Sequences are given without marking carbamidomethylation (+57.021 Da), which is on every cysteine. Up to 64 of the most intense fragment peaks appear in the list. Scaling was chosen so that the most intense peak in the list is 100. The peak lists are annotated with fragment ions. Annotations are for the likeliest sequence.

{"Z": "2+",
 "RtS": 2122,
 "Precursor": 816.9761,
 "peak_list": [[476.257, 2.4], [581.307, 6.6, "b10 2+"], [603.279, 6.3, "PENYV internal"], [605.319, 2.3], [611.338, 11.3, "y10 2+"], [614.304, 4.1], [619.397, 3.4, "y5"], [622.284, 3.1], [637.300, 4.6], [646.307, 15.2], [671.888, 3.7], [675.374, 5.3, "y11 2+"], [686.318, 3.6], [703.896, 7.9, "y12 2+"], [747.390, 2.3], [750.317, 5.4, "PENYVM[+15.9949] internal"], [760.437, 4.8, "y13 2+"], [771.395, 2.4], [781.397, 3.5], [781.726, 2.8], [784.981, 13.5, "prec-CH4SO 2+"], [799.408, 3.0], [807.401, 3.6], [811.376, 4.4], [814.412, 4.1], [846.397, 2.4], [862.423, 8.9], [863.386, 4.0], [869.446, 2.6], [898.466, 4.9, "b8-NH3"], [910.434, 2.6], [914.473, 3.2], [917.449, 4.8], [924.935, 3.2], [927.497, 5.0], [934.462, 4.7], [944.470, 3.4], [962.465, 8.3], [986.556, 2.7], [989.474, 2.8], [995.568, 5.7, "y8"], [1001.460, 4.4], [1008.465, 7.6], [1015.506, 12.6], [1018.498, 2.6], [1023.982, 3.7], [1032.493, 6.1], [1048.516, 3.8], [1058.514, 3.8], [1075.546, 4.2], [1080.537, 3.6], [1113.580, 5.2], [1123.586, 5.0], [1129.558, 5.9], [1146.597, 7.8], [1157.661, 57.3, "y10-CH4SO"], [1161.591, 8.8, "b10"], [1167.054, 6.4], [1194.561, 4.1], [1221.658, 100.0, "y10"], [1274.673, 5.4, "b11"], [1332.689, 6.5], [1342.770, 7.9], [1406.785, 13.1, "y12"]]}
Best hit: IIGKPENYVM[+15.9949]IVLK
Match probability: 99%
Theoretical neutral mass: 1631.9321 Da
Bond coverage: 8 of 13
Precursor neutral mass: 1631.938 Da
Order not fixed by the main ion series: P5-E6, N7-V9, V12-K14

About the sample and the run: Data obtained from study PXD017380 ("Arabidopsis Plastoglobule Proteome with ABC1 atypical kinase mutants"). Taxon: Arabidopsis thaliana. Proteins were cut into peptides with trypsin. The measurements were made on Q Exactive.